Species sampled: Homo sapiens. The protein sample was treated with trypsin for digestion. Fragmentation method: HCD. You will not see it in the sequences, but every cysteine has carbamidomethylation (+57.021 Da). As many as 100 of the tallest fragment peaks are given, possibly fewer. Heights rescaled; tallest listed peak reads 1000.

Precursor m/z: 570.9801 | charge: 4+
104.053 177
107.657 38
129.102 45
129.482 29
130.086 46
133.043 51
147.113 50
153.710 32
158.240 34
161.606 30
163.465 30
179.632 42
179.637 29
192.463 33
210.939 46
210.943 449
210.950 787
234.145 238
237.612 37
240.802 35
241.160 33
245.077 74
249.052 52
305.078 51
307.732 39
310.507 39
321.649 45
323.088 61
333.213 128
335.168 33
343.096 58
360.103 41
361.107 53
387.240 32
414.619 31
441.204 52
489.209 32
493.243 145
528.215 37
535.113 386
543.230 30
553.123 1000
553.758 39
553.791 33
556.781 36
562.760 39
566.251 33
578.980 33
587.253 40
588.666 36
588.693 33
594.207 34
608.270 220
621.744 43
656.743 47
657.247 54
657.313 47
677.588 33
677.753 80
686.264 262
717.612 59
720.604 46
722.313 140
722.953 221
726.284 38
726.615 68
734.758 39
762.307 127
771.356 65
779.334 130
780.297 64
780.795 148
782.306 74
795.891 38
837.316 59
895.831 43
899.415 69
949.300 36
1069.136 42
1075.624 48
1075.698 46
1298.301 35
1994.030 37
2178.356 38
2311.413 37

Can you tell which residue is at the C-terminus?
K, lysine.

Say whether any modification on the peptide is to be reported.
No, there is none to report.

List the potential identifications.
NSDRNMEEHEEMGNDCVSK
Estimated probability: 0.99

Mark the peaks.
104.053 imm. M, 129.102 y1-H2O, 130.086 y1-NH3, 133.043 imm. C(cam), 147.113 y1, 234.145 y2, 333.213 y3, 493.243 y4, 587.253 b5, 608.270 y5, 621.744 b10^2, 677.753 b11-NH3^2, 686.264 b11^2, 722.313 y6, 722.953 y18^3, 762.307 y7-NH3, 779.334 y7, 780.297 b13^2, 782.306 y13^2, 837.316 b14^2

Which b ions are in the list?
b5, b10, b11, b13 and b14.

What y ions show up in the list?
y1, y2, y3, y4, y5, y6, y7, y13 and y18.

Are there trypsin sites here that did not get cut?
1 altogether: after R4.

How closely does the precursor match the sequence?
The theoretical value, m/z 570.9783, yields a relative error of +3.1 ppm.